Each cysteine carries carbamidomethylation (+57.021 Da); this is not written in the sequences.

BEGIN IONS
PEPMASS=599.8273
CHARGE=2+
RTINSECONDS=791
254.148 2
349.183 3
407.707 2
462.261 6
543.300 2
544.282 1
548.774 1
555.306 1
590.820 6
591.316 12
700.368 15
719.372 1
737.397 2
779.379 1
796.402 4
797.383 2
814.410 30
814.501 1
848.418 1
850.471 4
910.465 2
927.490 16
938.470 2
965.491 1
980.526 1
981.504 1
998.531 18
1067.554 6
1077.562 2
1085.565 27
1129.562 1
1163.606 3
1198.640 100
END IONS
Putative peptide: LSALNTHLSSR, probability 0.99
Mods: none
Formula: C50H87N17O17
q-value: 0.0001
Neutral mass: 1197.640 Da
Residues whose order the peaks leave open: T6-H7, S9-R11
Fragment annotation:
349.183,y3
462.261,y4
700.368,y6
814.410,y7
407.707,y7^2
927.490,y8
998.531,y9
1085.565,y10
737.397,b7
850.471,b8
796.402,y7-18
797.383,y7-17
910.465,y8-17
980.526,y9-18
981.504,y9-17
1067.554,y10-18
254.148,b3-18
719.372,b7-18
590.820,p-18^2
591.316,p-17^2
1198.640,p

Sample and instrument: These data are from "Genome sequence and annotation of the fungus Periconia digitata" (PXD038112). The sample under study is from Periconia digitata. Conditions of this sample: strain: Y3 (CNCM I-4278); material: mycelium. Proteolysis was carried out with trypsin. Acquired on timsTOF Pro.